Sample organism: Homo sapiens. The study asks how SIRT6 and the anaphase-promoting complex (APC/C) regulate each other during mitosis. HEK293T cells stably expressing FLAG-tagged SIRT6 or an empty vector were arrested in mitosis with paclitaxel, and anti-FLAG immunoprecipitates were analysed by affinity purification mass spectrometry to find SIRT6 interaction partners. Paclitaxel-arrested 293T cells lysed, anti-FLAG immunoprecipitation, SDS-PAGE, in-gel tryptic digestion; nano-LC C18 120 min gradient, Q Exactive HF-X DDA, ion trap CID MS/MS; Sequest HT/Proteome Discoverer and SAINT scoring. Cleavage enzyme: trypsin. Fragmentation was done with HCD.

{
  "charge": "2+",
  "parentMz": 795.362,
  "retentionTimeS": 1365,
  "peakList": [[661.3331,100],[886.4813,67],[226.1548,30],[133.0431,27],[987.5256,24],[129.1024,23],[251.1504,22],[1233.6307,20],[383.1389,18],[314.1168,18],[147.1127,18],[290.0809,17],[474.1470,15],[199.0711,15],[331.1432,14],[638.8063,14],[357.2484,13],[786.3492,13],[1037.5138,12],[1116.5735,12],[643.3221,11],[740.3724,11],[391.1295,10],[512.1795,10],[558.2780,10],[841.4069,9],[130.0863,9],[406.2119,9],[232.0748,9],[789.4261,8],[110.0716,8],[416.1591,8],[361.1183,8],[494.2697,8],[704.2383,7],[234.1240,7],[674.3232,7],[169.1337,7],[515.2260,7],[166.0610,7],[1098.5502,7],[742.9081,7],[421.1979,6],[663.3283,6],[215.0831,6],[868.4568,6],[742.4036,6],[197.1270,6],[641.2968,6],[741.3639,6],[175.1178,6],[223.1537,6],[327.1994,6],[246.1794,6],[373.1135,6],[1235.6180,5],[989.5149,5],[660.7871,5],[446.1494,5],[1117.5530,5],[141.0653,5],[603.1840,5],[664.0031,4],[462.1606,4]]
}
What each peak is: y1 = 147.1127, y2 = 246.1794, y3 = 406.2119, y6 = 661.3331, y7 = 789.4261, y8 = 886.4813, y9 = 987.5256, y9^2 = 494.2697, y10 = 1116.5735, y11^2 = 638.8063, y12^2 = 674.3232, b3 = 314.1168, b4 = 474.1470, b5 = 603.1840, b6 = 704.2383, y1-H2O = 129.1024, y1-NH3 = 130.0863, y6-H2O = 643.3221, a2 = 215.0831, a4 = 446.1494, precursor-H2O^2 = 786.3492, internal PK = 226.1548, internal AC(cam) = 232.0748, internal C(cam)E = 290.0809, internal VAC(cam) = 331.1432, internal AC(cam)E = 361.1183, internal C(cam)ET = 391.1295, internal PGTC(cam) = 416.1591, internal PGTC(cam)V = 515.2260, immonium C(cam) = 133.0431
Putative peptide: C(pyrocam)VAC(cam)ETPKPGTC(cam)VK
Estimated confidence: 0.75
Runners-up: -
Precursor neutral mass: 1588.709 Da